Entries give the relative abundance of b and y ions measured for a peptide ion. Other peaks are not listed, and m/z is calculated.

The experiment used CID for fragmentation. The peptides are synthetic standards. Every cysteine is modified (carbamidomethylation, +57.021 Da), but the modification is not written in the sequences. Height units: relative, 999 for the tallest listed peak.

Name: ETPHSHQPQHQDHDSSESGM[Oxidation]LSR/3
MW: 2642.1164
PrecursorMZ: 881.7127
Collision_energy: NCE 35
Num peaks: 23
579.292 91 y5
611.262 363 y11²⁺
654.297 136 b11²⁺
666.324 136 y6
668.775 91 y12²⁺
689.300 91 b6
711.811 272 b12²⁺
732.805 136 y13²⁺
780.340 91 b13²⁺
795.367 45 y7
801.334 454 y14²⁺
817.359 363 b7
837.854 363 b14²⁺
914.411 954 b8
969.431 999 y9
989.407 91 b17²⁺
1046.448 409 y18²⁺
1084.458 227 y10
1089.964 454 y19²⁺
1158.494 91 y20²⁺
1221.516 500 y11
1336.543 91 y12
1422.615 45 b12

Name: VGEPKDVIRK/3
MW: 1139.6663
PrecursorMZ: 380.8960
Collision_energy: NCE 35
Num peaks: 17
147.113 10 y1
157.097 60 b2
258.187 519 y4²⁺
286.140 40 b3
303.214 30 y2
313.661 20 b6²⁺
315.700 20 y5²⁺
363.195 20 b7²⁺
416.298 50 y3
419.737 50 b8²⁺
428.274 350 y7²⁺
492.795 70 y8²⁺
497.788 40 b9²⁺
515.366 20 y4
521.306 999 y9²⁺
626.314 140 b6
630.393 30 y5

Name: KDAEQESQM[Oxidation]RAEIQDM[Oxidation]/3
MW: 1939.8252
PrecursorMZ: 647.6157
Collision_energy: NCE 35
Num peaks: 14
281.080 220 y2
409.139 130 y3
522.223 120 y4
532.222 20 b9²⁺
610.272 40 b10²⁺
620.768 70 y10²⁺
701.310 40 b6
710.312 310 b12²⁺
722.303 20 y6
749.319 20 y12²⁺
766.854 609 b13²⁺
813.840 10 y13²⁺
830.883 999 b14²⁺
888.397 390 b15²⁺

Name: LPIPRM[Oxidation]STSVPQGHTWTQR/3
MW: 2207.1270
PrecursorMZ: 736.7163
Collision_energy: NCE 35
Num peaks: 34
303.178 20 y2
324.228 82 b3
404.225 82 y3
406.228 61 b7²⁺
414.709 61 y6²⁺
443.220 82 y7²⁺
456.752 20 b8²⁺
500.268 61 b9²⁺
507.249 41 y8²⁺
549.802 102 b10²⁺
555.776 999 y9²⁺
590.305 204 y4
605.310 82 y10²⁺
648.826 61 y11²⁺
662.358 82 b12²⁺
690.869 41 b13²⁺
691.352 285 y5
699.350 265 y12²⁺
759.398 82 b14²⁺
809.922 102 b15²⁺
811.449 20 b7
828.411 122 y6
885.433 306 y7
902.962 41 b16²⁺
912.497 41 b8
942.960 326 y16²⁺
953.486 20 b17²⁺
999.529 184 b9
1013.491 82 y8
1017.515 102 b18²⁺
1048.029 20 y18²⁺
1098.598 754 b10
1110.544 591 y9
1380.730 41 b13

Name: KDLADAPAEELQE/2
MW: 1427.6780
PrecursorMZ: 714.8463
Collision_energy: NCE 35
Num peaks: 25
244.129 30 b2
276.119 110 y2
356.187 10 b7²⁺
357.213 30 b3
389.203 60 y3
428.250 110 b4
456.227 20 b9²⁺
518.246 80 y4
520.748 130 b10²⁺
543.277 330 b5
577.290 280 b11²⁺
614.314 999 b6
641.320 819 b12²⁺
647.288 60 y5
782.404 110 b8
815.378 889 y7
886.415 310 y8
911.447 260 b9
1001.442 90 y9
1040.490 330 b10
1072.479 60 y10
1153.573 529 b11
1185.563 40 y11
1281.632 60 b12
1300.590 30 y12

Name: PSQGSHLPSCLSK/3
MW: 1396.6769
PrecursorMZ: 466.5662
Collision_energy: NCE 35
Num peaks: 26
147.113 40 y1
185.092 150 b2
234.145 20 y2
254.133 10 y4²⁺
297.635 410 b6²⁺
313.151 30 b3
346.176 270 y6²⁺
347.229 110 y3
354.177 310 b7²⁺
370.172 30 b4
402.704 150 b8²⁺
446.220 120 b9²⁺
457.204 569 b5
471.247 10 y8²⁺
507.260 60 y4
514.763 40 y9²⁺
526.235 40 b10²⁺
543.274 120 y10²⁺
582.777 50 b11²⁺
594.292 460 y5
607.303 160 y11²⁺
626.293 60 b12²⁺
650.819 280 y12²⁺
691.344 999 y6
707.347 90 b7
804.400 60 b8

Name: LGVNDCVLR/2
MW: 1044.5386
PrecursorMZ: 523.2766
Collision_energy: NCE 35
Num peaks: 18
171.113 50 b2
175.119 130 y1
270.181 110 b3
288.203 260 y2
384.224 90 b4
387.271 150 y3
388.690 100 y6²⁺
438.224 380 y7²⁺
466.735 130 y8²⁺
499.251 210 b5
547.302 390 y4
659.282 30 b6
662.329 430 y5
758.350 80 b7
776.372 999 y6
871.434 100 b8
875.440 130 y7
932.462 220 y8

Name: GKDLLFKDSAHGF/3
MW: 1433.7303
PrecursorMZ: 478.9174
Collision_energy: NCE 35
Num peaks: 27
166.086 236 y1
186.124 125 b2
223.108 180 y2
301.151 111 b3
317.135 14 y6²⁺
360.167 97 y3
381.182 139 y7²⁺
401.745 14 b7²⁺
414.235 166 b4
431.204 83 y4
454.717 472 y8²⁺
459.258 721 b8²⁺
502.774 55 b9²⁺
511.259 250 y9²⁺
518.236 166 y5
527.319 166 b5
538.293 83 b10²⁺
567.801 819 y10²⁺
606.822 749 b11²⁺
625.314 999 y11²⁺
633.263 555 y6
635.333 597 b12²⁺
674.387 208 b6
689.362 14 y12²⁺
761.358 111 y7
802.482 28 b7
908.426 83 y8

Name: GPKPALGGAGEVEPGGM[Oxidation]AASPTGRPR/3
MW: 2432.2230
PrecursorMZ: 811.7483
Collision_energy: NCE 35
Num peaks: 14
283.176 30 b3
564.350 40 b6
621.372 20 b7
635.820 120 y13²⁺
749.430 50 b9
842.907 20 y17²⁺
878.426 10 y18²⁺
906.937 30 y19²⁺
935.495 220 b11
991.989 60 y21²⁺
1027.508 40 y22²⁺
1076.034 999 y23²⁺
1140.082 30 y24²⁺
1163.605 40 b13

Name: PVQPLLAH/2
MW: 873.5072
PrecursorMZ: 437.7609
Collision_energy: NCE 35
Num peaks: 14
156.077 150 y1
197.128 330 b2
227.114 130 y2
325.187 639 b3
340.198 100 y3
389.235 20 y7²⁺
422.240 20 b4
453.282 20 y4
535.324 30 b5
550.335 999 y5
648.408 70 b6
678.393 380 y6
719.445 140 b7
777.462 50 y7

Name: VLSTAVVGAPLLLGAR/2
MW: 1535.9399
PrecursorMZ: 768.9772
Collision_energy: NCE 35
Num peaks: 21
303.178 30 y3
416.262 30 y4
472.277 80 b5
529.346 20 y5
568.861 10 y12²⁺
571.345 200 b6
642.430 30 y6
662.901 20 y14²⁺
670.413 290 b7
727.435 120 b8
739.482 539 y7
798.472 160 b9
810.520 280 y8
867.541 999 y9
966.609 460 y10
1008.609 10 b11
1065.678 240 y11
1121.693 20 b12
1136.715 30 y12
1234.777 20 b13
1237.763 10 y13

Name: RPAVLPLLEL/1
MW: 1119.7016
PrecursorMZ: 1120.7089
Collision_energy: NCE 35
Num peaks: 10
424.267 60 b4
537.351 120 b5
584.365 130 y5
634.404 10 b6
697.449 30 y6
747.488 60 b7
860.572 160 b8
867.555 10 y8
964.608 50 y9
989.614 999 b9

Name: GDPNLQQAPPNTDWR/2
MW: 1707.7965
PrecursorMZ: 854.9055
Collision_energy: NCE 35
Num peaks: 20
361.198 70 y2
476.225 10 y3
497.235 60 b5
577.273 20 y4
625.294 60 b6
753.353 110 b7
768.881 330 y13²⁺
788.369 50 y6
824.390 729 b8
826.395 20 y14²⁺
885.421 999 y7
921.442 20 b9
956.458 180 y8
1084.517 100 y9
1132.538 20 b11
1212.576 80 y10
1233.586 10 b12
1325.660 10 y11
1348.613 50 b13
1534.692 20 b14

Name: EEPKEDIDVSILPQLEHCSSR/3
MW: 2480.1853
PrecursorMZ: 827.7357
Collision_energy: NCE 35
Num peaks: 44
323.640 36 y5²⁺
356.145 18 b3
388.161 18 y6²⁺
444.703 36 y7²⁺
484.240 36 b4
508.733 36 y8²⁺
509.214 91 y4
528.248 55 b9²⁺
557.259 799 y9²⁺
571.764 36 b10²⁺
613.801 254 y10²⁺
628.306 36 b11²⁺
646.273 164 y5
670.343 91 y11²⁺
684.848 36 b12²⁺
713.859 218 y12²⁺
728.310 127 b6
733.375 73 b13²⁺
763.393 327 y13²⁺
775.315 145 y6
797.404 182 b14²⁺
841.394 36 b7
853.946 36 b15²⁺
877.449 145 y15²⁺
888.399 127 y7
918.467 36 b16²⁺
934.962 218 y16²⁺
956.421 55 b8
986.997 55 b17²⁺
999.483 291 y17²⁺
1016.458 73 y8
1055.489 73 b9
1063.531 73 y18²⁺
1067.012 18 b18²⁺
1110.528 145 b19²⁺
1112.057 164 y19²⁺
1113.511 999 y9
1142.521 91 b10
1154.044 36 b20²⁺
1176.579 36 y20²⁺
1226.595 109 y10
1255.605 55 b11
1368.689 91 b12
1426.711 36 y12